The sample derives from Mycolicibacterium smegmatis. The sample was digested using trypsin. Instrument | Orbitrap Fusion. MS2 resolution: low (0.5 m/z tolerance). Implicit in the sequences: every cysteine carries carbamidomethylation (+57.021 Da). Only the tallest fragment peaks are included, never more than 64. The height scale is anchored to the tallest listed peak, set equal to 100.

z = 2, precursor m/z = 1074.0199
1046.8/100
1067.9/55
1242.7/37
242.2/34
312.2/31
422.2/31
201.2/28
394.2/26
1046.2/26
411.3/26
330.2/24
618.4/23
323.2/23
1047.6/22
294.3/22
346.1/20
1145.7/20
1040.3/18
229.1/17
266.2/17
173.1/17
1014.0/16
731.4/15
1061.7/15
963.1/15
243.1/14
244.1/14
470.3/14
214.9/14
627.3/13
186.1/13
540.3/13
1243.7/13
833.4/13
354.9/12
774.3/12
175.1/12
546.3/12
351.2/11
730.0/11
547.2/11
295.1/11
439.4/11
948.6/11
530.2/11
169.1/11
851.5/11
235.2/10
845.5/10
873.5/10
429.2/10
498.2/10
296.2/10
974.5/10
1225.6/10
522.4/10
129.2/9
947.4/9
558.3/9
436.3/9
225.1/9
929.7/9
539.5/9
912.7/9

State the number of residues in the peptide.
It contains 19 residues.

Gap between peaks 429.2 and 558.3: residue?
The difference is 129.1, which corresponds to glutamate (E), residue mass 129.0.

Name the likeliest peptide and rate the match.
1) EVTVESM(ox)IPVVNHAINESY | 0.99

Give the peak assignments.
{"a2": 201.2, "b2": 229.1, "b3-H2O": 312.2, "b3": 330.2, "b4-H2O": 411.3, "b4": 429.2, "b5-H2O": 540.3, "b5": 558.3, "b6-H2O": 627.3, "b7-H2O": 774.3, "y7": 833.4, "y8": 947.4, "y9": 1046.8, "y9+i": 1047.6, "y10": 1145.7, "y11-NH3": 1225.6, "y11": 1242.7, "y11+i": 1243.7}

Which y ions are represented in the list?
y7, y8, y9, y10 and y11.